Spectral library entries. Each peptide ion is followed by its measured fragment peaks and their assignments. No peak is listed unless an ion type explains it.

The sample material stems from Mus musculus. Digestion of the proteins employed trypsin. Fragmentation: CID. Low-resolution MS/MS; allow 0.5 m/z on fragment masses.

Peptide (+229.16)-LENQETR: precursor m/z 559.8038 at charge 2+
175.21 4 y1
259.16 5 y2-NH3
276.23 54 y2
343.32 6 b1
472.49 19 b2
551.09 31 precursor-H2O++
586.34 6 b3
647.26 11 y5
648.22 2 y5 iso1
714.32 10 b4
758.30 3 y6-H2O
776.26 8 y6
843.47 100 b5
926.36 2 b6-H2O
944.42 13 b6
How sure: confident

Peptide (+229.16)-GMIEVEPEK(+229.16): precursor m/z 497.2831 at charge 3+
301.75 100 y3++
366.24 6 y4++
376.19 5 y1
380.21 13 b5++
415.88 3 y5++
444.76 53 b6++
471.16 3 y6-H2O++
491.11 7 precursor-H2O+++
505.14 2 y2
557.65 3 b8++
602.22 32 y3
603.23 7 y3 iso1
660.08 7 b4
661.16 1 b4 iso1
759.10 7 b5
760.15 2 b5 iso1
888.20 28 b6
889.22 10 b6 iso1
How sure: confident

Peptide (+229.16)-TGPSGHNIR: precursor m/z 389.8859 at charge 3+
175.06 16 y1
270.16 100 y4++
277.67 30 b4-H2O++
288.15 21 y2
298.70 38 y5++
360.02 22 a2
402.13 97 y3
403.04 12 y3 iso1
440.77 38 b7++
497.18 16 b8++
539.13 31 y4
572.18 26 b4
596.15 31 y5
629.12 63 b5
630.08 10 b5 iso1
How sure: confident

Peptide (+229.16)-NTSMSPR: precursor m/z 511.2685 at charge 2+
175.06 7 y1
255.11 24 y2-NH3
272.03 8 y2
316.12 3 a1
342.11 6 y3-NH3
344.15 10 b1
359.09 4 y3
445.20 6 b2
472.14 3 y4-H2O
502.30 100 precursor-H2O++
532.14 9 b3
577.05 9 y5
635.11 4 a4
663.09 22 b4
678.09 16 y6
732.14 7 b5-H2O
750.11 66 b5
751.10 9 b5 iso1
847.27 8 b6
How sure: confident

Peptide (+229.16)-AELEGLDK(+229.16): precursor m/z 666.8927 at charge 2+
376.18 100 y1
430.10 27 b2
543.14 19 b3
657.58 29 precursor-H2O++
661.04 41 y4
672.11 32 b4
790.15 23 y5
842.14 12 b6
903.30 31 y6
957.20 96 b7
1032.44 16 y7
How sure: confident